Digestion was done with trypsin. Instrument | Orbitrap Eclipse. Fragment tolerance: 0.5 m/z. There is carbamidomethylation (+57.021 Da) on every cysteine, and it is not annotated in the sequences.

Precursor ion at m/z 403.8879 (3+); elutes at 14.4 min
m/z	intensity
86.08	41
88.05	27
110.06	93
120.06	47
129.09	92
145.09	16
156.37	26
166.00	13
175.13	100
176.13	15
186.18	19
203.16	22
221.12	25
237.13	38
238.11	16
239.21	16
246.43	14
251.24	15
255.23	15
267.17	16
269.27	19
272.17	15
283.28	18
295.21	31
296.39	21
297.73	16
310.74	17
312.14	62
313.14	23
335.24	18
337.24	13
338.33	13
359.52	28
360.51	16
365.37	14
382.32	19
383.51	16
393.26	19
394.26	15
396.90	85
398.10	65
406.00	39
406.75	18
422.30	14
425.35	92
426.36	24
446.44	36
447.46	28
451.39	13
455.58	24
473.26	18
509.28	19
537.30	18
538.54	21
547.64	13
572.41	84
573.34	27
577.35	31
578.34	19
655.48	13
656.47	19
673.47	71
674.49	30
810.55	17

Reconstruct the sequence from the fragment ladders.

Precursor at m/z 403.8879 and 3+, hence neutral mass 1208.642 Da.

y ladder, read from the C-terminal end, beginning with water plus a proton (19.018):
y1 175.13: +156.11 = R
y2 312.14: +137.01 = H
y3 425.35: +113.21 = L/I
y4 572.41: +147.06 = F
y5 673.47: +101.06 = T
y6 810.55: +137.08 = H
What remains between the final y ion and the whole peptide (MH+)? 399.10 = a gap, left open

Result: <399.10>HTFLHR, incomplete where a mass is shown. L is written for L/I.

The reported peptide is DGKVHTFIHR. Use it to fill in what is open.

399.10: DGKV, 399.212 by calculation
Calculated mass 1208.641 Da; observed 1208.642 Da.

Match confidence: 99%
Assigned peaks: Imm-L/I 86.08 | a1 or y1^2 88.05 | Imm-H 110.06 | Imm-F 120.06 | a2 145.09 | y1 175.13 | b5^2 269.27 | b6-H2O^2 310.74 | y2 312.14 | y5^2 337.24 | b4-H2O 382.32 | b7^2 393.26 | y6^2 406.00 | y3 425.35 | y3 isotope 426.36 | y7^2 455.58 | b5 537.30 | y4 572.41 | y4 isotope 573.34 | y5 673.47 | y5 isotope 674.49 | y6 810.55